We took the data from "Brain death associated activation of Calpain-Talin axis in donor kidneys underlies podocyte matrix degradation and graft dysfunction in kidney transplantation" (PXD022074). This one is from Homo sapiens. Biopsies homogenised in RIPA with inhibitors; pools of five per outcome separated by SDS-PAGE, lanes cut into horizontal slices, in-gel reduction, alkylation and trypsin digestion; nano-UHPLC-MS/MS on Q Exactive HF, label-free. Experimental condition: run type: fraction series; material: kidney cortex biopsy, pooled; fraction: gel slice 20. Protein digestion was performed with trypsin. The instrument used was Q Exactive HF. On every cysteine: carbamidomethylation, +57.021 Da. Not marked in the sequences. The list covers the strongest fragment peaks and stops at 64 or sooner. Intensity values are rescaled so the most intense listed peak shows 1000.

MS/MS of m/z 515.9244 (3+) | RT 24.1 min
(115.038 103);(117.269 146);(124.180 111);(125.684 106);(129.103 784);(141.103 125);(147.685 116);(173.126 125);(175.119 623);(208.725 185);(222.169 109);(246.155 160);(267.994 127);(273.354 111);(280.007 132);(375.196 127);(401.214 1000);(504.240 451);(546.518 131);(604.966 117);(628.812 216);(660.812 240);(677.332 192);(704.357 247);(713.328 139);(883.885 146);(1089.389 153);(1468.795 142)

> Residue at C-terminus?
R, arginine.

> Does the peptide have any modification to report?
Modified: yes (oxidation on M4).

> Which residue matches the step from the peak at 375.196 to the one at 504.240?
Measured gap 129.044 versus residue mass 129.043: a match to glutamate (E).

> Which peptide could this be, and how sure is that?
{"KPPM(ox)DEKSLEEAR": "99%"}

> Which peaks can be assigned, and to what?
y(1) 175.119, y(2) 246.155, y(3) 375.196, y(4) 504.240, y(11)-CH4SO++ 628.812, y(11)++ 660.812, y(6) 704.357

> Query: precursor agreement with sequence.
Against the calculated m/z of 515.9241, the error is +0.6 ppm.

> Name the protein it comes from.
Glutathione S-transferase A1 (GSTA1, P08263), residues 205 to 217 (shared; other genes: 1).